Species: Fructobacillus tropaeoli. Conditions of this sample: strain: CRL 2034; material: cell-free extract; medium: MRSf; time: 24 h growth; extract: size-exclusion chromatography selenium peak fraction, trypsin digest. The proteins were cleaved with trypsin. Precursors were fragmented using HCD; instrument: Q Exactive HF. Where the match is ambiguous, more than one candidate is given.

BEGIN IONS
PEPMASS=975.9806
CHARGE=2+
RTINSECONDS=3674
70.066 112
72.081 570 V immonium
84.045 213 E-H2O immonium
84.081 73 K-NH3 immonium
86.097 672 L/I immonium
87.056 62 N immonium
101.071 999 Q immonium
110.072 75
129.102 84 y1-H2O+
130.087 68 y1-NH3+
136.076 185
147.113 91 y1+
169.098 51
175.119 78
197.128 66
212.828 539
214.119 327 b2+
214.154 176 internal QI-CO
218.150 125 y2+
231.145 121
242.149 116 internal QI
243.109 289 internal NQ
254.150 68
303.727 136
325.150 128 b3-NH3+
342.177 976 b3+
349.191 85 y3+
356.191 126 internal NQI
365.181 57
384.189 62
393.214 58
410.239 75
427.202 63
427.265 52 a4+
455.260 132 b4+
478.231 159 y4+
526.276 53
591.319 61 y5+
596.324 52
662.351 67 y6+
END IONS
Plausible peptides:
1. VNQIGTLSETMDAIEMAK (prob. 99%)
Mods: none
Molecular formula: C81H139N21O30S2
Precursor mass error: +1.5 ppm
Share of listed intensity explained: 75%
Bonds covered: 9 of 17
Protein's organism: Fructobacillus tropaeoli
Precursor neutral mass: 1949.947 Da
Stretches of unproven order: V1-N2, G5-D12